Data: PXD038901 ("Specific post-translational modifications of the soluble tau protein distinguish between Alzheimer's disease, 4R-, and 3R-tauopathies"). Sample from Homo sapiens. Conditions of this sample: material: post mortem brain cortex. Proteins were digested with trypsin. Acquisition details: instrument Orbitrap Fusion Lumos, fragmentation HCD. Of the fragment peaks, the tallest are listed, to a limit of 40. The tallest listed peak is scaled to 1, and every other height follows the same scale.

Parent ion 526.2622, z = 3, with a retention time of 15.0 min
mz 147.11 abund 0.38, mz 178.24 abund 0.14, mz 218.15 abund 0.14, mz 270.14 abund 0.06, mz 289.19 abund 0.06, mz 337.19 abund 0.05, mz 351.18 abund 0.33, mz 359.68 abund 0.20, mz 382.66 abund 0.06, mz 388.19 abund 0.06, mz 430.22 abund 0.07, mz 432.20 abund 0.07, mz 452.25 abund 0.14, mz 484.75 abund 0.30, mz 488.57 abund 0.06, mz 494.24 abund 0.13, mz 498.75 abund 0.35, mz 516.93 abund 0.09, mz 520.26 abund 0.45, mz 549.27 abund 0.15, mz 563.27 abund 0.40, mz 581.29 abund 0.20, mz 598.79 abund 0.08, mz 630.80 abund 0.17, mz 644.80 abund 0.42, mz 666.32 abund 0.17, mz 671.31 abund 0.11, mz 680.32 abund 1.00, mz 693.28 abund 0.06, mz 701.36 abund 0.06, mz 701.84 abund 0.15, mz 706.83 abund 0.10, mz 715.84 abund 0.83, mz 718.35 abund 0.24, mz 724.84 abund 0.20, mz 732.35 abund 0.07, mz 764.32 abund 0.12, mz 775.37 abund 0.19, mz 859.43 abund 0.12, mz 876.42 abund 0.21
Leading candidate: (ac)-M(ox)EVGITIQHAYEK (60%)
Neutral mass: 1575.765 Da
Ion assignments:
mz 147.11 abund 0.38 y1, mz 178.24 abund 0.14 ?, mz 218.15 abund 0.14 ?, mz 270.14 abund 0.06 ?, mz 289.19 abund 0.06 ?, mz 337.19 abund 0.05 ?, mz 351.18 abund 0.33 ?, mz 359.68 abund 0.20 ?, mz 382.66 abund 0.06 ?, mz 388.19 abund 0.06 y6++, mz 430.22 abund 0.07 ?, mz 432.20 abund 0.07 ?, mz 452.25 abund 0.14 ?, mz 484.75 abund 0.30 ?, mz 488.57 abund 0.06 ?, mz 494.24 abund 0.13 ?, mz 498.75 abund 0.35 ?, mz 516.93 abund 0.09 ?, mz 520.26 abund 0.45 parent-H2O+++, mz 549.27 abund 0.15 ?, mz 563.27 abund 0.40 ?, mz 581.29 abund 0.20 ?, mz 598.79 abund 0.08 ?, mz 630.80 abund 0.17 ?, mz 644.80 abund 0.42 ?, mz 666.32 abund 0.17 ?, mz 671.31 abund 0.11 b6-H2O, mz 680.32 abund 1.00 ?, mz 693.28 abund 0.06 ?, mz 701.36 abund 0.06 ?, mz 701.84 abund 0.15 ?, mz 706.83 abund 0.10 b12-H2O++, mz 715.84 abund 0.83 b12++, mz 718.35 abund 0.24 ?, mz 724.84 abund 0.20 ?, mz 732.35 abund 0.07 ?, mz 764.32 abund 0.12 ?, mz 775.37 abund 0.19 y6, mz 859.43 abund 0.12 ?, mz 876.42 abund 0.21 ?